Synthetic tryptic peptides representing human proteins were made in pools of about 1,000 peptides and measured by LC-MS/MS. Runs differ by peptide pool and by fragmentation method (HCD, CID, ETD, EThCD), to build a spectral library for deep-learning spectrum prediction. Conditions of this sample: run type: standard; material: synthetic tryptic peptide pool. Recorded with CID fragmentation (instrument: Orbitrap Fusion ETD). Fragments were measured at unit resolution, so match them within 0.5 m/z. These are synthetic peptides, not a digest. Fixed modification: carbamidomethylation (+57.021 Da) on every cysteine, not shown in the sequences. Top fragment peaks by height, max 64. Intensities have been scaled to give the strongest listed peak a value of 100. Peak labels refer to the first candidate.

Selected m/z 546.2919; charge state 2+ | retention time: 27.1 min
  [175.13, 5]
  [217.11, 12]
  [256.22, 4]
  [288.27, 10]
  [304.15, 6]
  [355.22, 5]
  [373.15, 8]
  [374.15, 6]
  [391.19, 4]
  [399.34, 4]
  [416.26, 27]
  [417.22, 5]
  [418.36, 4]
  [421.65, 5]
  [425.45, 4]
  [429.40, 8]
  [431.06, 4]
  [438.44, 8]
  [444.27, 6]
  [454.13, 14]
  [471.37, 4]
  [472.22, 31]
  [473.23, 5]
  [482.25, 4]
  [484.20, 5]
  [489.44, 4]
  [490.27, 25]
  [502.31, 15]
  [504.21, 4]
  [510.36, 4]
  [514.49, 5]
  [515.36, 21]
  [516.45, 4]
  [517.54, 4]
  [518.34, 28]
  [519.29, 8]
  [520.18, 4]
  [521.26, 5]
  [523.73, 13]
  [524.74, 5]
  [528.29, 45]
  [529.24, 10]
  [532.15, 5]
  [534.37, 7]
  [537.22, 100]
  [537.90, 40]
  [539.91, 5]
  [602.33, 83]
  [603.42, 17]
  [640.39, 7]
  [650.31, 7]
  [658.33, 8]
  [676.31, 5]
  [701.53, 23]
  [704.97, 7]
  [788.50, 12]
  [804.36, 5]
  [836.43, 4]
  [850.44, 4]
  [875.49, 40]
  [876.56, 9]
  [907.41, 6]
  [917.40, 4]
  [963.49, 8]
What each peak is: y1 (175.13); y2 (288.27); y3 (416.26); y4 (515.36); y5 (602.33); y6 (701.53); y7 (788.50); y8 (875.49); b2 (217.11); b3 (304.15); b4 (391.19); b5 (490.27); b7 (676.31); b8 (804.36); b9 (917.40); y3-NH3 (399.34); y8-H2O 2+ (429.40); b4-H2O (373.15); b5-H2O (472.22); b7-H2O (658.33); parent-H2O 2+ (537.22); y3 isotope (417.22); b5-H2O isotope (473.23); y4 isotope (516.45); y5 isotope (603.42); y8 isotope (876.56)
Potential peptides:
1. TDSSVSVQLR | 0.99
Modifications: none; Bonds covered: 8 of 9; Precursor neutral mass: 1090.569 Da; Peptide ends: one end was not made by the enzyme